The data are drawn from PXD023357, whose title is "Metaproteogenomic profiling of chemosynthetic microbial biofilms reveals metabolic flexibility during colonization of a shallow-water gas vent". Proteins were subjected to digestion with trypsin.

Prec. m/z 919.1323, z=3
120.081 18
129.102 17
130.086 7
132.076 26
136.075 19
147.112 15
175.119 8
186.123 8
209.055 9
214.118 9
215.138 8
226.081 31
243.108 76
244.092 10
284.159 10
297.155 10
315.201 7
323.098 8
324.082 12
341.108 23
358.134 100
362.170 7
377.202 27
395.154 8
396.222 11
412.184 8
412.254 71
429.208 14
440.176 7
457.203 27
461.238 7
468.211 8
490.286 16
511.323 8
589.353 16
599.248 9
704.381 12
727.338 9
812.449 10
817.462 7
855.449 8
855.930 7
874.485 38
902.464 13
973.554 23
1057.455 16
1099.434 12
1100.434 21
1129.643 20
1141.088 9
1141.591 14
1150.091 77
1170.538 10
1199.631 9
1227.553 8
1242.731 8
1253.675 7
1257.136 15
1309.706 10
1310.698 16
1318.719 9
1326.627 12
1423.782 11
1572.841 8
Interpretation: NQDVPTYVEHGSADIGVVGLDVITEK - very strong, 99%
Calculated mass: 2754.3712 Da | Precursor error: +1.4 ppm | Measured neutral mass: 2754.375 Da | Residues whose order the peaks leave open: N1-Q2, P5-E9, G11-D14, G16-V17, T24-E25
Fragment ions:
129.10,y1-H2O
130.09,y1-NH3
136.08,imm. Y
147.11,y1
215.14,IT internal
226.08,b2-NH3
243.11,b2
244.09,QD internal
341.11,b3-NH3
358.13,b3
362.17,PTY internal
377.20,y3
429.21,a4
440.18,b4-NH3
457.20,b4
461.24,VPTY internal
490.29,y4
589.35,y5
704.38,y6
727.34,PTYVEH internal
817.46,y7
855.45,y17²⁺
874.49,y8
973.55,y9
1129.64,y11
1141.09,y22-H2O²⁺
1141.59,y22-H2O²⁺ isotope
1150.09,y22²⁺
1199.63,y23²⁺
1242.73,y12
1257.14,y24²⁺
1572.84,y16